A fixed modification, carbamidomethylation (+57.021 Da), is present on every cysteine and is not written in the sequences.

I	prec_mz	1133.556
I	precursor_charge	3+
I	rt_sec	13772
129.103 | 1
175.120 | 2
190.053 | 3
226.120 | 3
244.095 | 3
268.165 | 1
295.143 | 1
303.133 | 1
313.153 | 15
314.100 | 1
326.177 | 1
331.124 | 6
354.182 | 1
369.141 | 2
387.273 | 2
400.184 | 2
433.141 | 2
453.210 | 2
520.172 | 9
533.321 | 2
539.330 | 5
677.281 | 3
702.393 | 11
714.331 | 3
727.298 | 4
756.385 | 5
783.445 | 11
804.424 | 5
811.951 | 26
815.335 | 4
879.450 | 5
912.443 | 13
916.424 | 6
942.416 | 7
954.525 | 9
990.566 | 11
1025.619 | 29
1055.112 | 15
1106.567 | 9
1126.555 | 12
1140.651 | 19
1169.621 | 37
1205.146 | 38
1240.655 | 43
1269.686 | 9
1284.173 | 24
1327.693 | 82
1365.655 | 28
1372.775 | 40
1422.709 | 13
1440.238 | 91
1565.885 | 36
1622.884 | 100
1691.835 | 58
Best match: (+42.01)-M(+15.99)QDSPQSSAAACGAAATIGPAKEDHFLQLVLR (99%)
Chemical formula: C144H232N42O49S2
Stretches of unproven order: Q2-D3, P5-Q6, A11-A15, A16-I18, P20-K22, H25-L29, V30-L31
Interpreted peaks:
- y1, 175.120
- y3, 387.273
- y8, 1025.619
- y9, 1140.651
- y10, 1269.686
- y13, 1565.885
- y13^2, 783.445
- y14, 1622.884
- y14^2, 811.951
- y17^2, 954.525
- y22^2, 1169.621
- y23^2, 1205.146
- y24^2, 1240.655
- y25^2, 1284.173
- y26^2, 1327.693
- y28^2, 1440.238
- b1, 190.053
- b3, 433.141
- b4, 520.172
- b3-64, 369.141
- internal-PQ, 226.120
- internal-QD, 244.095
- internal-IGP, 268.165
- internal-SPQ-18, 295.143
- internal-QSS, 303.133
- internal-SPQ, 313.153
- internal-QDS, 331.124
- internal-SPQS, 400.184

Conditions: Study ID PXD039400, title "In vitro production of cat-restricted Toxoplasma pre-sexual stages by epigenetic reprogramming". The study covers Homo sapiens and Toxoplasma gondii RH. Conditions of this sample: strain: RH AP2XII-1 mAID / AP2XI-2 mAID; material: infected human foreskin fibroblast cells; genotype: AP2XII-1 and AP2XI-2 conditional double knockdown (auxin-inducible degron); treatment: indole-3-acetic acid (AP2 depletion); time: 48 h; medium: DMEM with 10% fetal bovine serum. The sample was digested using trypsin. What were the spectra measured on? Q Exactive HF.